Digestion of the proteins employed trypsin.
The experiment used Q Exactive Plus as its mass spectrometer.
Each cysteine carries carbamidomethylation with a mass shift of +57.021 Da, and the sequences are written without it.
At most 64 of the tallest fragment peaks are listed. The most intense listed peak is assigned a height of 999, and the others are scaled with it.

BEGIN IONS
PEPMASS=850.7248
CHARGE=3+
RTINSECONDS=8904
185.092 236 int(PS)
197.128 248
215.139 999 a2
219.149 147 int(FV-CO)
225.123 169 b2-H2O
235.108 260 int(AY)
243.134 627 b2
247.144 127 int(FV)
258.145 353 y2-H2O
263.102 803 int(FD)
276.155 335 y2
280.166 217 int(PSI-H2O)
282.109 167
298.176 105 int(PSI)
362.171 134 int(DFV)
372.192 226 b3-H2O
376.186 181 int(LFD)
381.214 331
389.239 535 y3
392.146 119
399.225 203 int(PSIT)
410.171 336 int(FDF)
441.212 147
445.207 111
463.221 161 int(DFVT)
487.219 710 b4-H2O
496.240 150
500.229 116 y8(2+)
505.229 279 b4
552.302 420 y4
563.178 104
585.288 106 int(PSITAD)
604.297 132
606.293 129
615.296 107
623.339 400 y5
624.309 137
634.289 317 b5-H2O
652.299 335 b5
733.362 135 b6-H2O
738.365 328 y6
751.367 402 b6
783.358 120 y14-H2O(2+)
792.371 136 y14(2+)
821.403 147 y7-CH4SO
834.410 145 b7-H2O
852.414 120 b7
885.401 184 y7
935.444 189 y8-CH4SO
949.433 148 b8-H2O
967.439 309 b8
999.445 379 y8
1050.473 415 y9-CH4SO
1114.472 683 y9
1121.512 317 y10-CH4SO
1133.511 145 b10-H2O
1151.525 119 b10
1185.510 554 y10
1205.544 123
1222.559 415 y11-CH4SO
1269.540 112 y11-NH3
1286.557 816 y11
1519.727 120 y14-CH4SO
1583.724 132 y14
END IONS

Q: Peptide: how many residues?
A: Residue count: 22.

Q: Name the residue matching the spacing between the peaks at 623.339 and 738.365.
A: They sit 115.026 apart, and that matches aspartate (D) (residue mass 115.027).

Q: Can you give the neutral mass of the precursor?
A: Taking the proton mass 1.00728 off the m/z and then multiplying by 3 gives 2549.153 Da.

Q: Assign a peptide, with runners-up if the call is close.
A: ELFDFVTDPSITADNM[Oxidation]DAYLEK
Posterior probability: 0.99

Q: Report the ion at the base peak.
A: The m/z 215.139 peak is a2, meaning the first 2 residues (EL), charge 1+, minus CO.

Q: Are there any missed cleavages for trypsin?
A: It has none.